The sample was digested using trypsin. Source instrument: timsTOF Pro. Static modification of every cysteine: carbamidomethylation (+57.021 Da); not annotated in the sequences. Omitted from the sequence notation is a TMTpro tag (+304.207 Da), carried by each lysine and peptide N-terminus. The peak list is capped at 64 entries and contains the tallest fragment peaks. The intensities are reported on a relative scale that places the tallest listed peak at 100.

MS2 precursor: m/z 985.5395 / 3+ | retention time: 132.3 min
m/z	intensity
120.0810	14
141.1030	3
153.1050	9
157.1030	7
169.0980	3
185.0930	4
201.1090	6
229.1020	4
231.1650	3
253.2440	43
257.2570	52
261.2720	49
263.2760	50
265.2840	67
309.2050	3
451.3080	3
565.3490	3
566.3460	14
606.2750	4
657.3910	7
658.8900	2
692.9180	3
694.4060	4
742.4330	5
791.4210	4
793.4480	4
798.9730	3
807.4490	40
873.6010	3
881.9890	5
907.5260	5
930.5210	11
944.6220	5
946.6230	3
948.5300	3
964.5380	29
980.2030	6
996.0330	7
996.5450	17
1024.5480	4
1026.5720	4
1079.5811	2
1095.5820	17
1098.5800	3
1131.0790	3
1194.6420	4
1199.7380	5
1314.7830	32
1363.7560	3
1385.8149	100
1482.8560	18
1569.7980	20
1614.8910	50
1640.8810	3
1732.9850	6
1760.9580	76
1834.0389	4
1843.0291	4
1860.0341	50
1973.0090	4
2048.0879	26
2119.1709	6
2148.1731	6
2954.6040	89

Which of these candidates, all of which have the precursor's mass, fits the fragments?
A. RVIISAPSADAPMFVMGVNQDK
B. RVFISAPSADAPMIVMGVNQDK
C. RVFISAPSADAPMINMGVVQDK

Option A.

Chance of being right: 0.99
What each peak is: 120.0810 imm F, 141.1030 internal AP-CO, 169.0980 internal AP, 185.0930 internal PS, 229.1020 internal PM, 231.1650 b1^2, 566.3460 y2, 606.2750 internal PMFVM, 694.4060 y3, 791.4210 y4-NH3, 807.4490 b13^2, 873.6010 b5, 907.5260 y5, 930.5210 b15^2, 944.6220 b6, 964.5380 y6, 996.0330 b16^2, 1024.5480 b17^2, 1095.5820 y7, 1194.6420 y8, 1199.7380 b9, 1314.7830 b10, 1385.8149 b11, 1482.8560 b12, 1569.7980 y11, 1760.9580 b14, 1843.0291 b15-NH3, 1860.0341 b15, 2048.0879 b17, 2954.6040 precursor